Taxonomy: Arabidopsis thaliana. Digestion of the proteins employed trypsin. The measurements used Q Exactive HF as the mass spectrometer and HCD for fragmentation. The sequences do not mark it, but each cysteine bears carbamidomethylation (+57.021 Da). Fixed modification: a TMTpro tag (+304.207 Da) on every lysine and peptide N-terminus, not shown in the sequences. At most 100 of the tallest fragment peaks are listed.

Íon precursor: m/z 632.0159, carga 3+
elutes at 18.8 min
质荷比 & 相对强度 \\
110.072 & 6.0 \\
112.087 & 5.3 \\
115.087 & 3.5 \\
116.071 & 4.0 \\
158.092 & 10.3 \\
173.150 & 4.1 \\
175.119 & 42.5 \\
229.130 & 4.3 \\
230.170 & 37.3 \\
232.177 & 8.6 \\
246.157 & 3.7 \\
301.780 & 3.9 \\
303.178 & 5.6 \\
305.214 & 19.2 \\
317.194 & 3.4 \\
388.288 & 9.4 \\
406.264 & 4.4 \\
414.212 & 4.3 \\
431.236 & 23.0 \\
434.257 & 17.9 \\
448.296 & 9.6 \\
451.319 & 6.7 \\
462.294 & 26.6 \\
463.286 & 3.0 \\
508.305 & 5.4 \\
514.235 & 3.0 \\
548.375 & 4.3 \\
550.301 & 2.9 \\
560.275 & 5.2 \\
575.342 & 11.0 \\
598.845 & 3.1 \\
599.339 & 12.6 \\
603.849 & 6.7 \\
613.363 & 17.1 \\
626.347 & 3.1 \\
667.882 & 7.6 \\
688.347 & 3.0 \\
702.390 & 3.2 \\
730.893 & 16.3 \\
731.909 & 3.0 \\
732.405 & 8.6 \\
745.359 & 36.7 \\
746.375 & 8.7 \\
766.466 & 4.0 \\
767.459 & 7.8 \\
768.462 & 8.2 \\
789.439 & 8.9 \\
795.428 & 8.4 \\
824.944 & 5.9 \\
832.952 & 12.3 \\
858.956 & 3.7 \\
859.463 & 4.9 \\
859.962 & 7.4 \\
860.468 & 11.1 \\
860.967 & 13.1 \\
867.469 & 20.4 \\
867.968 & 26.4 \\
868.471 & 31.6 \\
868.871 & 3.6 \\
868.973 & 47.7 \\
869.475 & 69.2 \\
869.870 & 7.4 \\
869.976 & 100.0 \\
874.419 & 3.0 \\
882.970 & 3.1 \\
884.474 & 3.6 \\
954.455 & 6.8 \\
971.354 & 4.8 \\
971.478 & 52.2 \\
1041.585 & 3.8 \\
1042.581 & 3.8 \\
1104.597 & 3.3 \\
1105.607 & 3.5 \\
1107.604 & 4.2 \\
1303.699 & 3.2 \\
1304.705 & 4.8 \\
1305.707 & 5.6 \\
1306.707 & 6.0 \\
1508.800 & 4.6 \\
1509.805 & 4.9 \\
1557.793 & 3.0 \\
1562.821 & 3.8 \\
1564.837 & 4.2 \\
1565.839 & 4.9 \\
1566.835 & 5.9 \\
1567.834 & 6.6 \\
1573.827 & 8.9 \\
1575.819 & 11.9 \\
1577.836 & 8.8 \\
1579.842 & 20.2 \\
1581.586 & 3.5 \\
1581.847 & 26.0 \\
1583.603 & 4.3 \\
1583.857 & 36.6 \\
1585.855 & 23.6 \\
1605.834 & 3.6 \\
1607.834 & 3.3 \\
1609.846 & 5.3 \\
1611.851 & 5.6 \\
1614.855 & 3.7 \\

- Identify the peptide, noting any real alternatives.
  EGKPEGQENAAR - 0.99

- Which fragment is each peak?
  112.087 immonium R-17
158.092 y1-17
175.119 y1
229.130 y2-17
246.157 y2
305.214 cleaved tag
317.194 y3
406.264 a1
414.212 y4-17
431.236 y4
434.257 b1
462.294 b3^2
463.286 a2
560.275 y5
575.342 b5^2
603.849 b6^2
626.347 p-17^3
667.882 b7^2
688.347 y6
702.390 y10^2
730.893 y11^2
732.405 b8^2
745.359 y7
824.944 b10^2
860.468 b11^2
860.967 b11^2 M+1
1577.836 b9